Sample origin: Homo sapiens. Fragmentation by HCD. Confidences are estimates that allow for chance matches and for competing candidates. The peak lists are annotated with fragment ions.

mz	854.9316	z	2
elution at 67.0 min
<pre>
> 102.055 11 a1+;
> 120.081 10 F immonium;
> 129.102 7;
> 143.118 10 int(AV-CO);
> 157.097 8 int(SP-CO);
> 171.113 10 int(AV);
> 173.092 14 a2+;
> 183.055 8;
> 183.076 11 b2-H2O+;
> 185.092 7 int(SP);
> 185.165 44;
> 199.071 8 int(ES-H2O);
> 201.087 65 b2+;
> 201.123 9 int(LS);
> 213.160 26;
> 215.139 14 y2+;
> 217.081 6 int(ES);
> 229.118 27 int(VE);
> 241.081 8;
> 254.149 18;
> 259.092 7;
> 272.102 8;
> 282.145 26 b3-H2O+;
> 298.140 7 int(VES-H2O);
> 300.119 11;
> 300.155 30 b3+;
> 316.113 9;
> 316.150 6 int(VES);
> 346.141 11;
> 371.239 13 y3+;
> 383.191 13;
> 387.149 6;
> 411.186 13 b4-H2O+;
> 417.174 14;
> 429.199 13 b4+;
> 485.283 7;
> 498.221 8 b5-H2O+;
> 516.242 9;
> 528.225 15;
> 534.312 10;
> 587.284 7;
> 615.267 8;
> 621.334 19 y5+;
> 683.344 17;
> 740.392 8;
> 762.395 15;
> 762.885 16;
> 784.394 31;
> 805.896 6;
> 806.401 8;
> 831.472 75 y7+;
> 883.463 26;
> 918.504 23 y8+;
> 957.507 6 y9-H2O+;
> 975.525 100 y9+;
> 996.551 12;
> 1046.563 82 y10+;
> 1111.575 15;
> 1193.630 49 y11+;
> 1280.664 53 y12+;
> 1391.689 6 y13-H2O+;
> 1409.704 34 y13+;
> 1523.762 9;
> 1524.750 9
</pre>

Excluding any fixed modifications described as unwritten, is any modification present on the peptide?
No, nothing to report.

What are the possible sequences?
EAVESFAGSPLSYRPV (confidence 0.99)

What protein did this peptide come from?
Pyruvate kinase PKLR (PKLR, P30613), residues 136 to 151.

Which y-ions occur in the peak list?
y2, y3, y5, y7, y8, y9, y10, y11, y12 and y13.

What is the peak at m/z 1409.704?
The peak at m/z 1409.704 is y13+: the last 13 residues (ESFAGSPLSYRPV), charge 1+.